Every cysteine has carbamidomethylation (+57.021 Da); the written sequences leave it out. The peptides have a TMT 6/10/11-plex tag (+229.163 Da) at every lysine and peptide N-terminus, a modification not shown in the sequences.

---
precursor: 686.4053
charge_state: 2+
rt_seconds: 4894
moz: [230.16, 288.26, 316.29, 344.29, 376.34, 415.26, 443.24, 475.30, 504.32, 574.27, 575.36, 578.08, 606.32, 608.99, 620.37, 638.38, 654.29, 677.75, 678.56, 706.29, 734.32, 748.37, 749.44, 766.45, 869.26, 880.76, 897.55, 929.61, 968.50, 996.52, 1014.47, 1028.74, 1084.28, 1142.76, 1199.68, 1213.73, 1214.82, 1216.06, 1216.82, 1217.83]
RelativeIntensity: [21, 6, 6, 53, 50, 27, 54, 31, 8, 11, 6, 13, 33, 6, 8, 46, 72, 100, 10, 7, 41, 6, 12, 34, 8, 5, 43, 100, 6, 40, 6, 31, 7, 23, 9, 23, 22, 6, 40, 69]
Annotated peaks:
| m/z | ion |
|---|---|
| 316.29 | a1+ |
| 344.29 | b1+ |
| 376.34 | y1+ |
| 415.26 | a2+ |
| 443.24 | b2+ |
| 475.30 | y2+ |
| 578.08 | a3+ |
| 606.32 | b3+ |
| 620.37 | y3-H2O+ |
| 638.38 | y3+ |
| 677.75 | precursor-H2O++ |
| 706.29 | a4+ |
| 734.32 | b4+ |
| 748.37 | y4-H2O+ |
| 749.44 | y4-NH3+ |
| 766.45 | y4+ |
| 897.55 | b5+ |
| 929.61 | y5+ |
| 968.50 | a6+ |
| 996.52 | b6+ |
| 1028.74 | y6+ |
Interpretation: NVYQYVK
Certainty: 99%
Molecular formula: C59[13C]8H104N12[15N]2O16; Protein match: Ribosomal protein L34e (PAPYR_1275, A0ABQ8USI9); Residues: 30-36; Species: Paratrimastix pyriformis; Order not shown by the fragments: none

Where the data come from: In terms of species, the sample is from Paratrimastix pyriformis. The sample: material: cells; tmt channels: differential centrifugation subcellular fractions (LOPIT). Digest: trypsin. How were the spectra acquired? On Orbitrap Fusion, using CID. Fragment tolerance: 0.5 m/z.